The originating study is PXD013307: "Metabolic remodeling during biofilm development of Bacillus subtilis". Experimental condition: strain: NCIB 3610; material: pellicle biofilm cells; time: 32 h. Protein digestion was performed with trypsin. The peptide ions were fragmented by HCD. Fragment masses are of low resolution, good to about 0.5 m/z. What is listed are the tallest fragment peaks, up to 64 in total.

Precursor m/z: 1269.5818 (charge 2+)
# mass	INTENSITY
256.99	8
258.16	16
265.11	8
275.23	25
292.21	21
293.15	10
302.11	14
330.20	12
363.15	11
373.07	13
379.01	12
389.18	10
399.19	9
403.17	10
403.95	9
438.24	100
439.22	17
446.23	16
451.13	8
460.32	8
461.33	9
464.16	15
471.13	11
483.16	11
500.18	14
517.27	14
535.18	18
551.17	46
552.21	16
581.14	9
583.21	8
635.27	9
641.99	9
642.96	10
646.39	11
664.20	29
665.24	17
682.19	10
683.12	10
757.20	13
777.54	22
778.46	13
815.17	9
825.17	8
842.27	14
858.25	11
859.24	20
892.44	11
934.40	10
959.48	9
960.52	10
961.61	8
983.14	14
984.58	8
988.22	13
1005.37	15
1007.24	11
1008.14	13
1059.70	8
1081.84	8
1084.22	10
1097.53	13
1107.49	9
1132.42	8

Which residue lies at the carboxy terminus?
Lysine, i.e. K.

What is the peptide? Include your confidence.
AQYTAM[Oxidation]C[Carbamidomethyl]YPDGGTVDDLLIYQK
Conf.: almost certain
Competing matches: none

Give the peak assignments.
  438.24 y3
  551.17 y4
  664.20 b6-H2O
  275.23 y2
  777.54 y6
  535.18 b5
  439.22 y3 M+1
  446.23 b4-H2O
  258.16 y2-NH3
  552.21 y4 M+1
  464.16 b4
  1005.37 b8
  842.27 b7
  517.27 b5-H2O
  778.46 y6 M+1
  988.22 b8-NH3
  646.39 y5-H2O
  363.15 b3
  892.44 y7
  682.19 b6
  825.17 b7-NH3

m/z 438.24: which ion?
At m/z 438.24 the ion is y3, which denotes the last 3 residues (YQK), charge 1+.

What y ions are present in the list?
y2, y3, y4, y6 and y7.

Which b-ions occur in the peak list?
b3, b4, b5, b6, b7 and b8.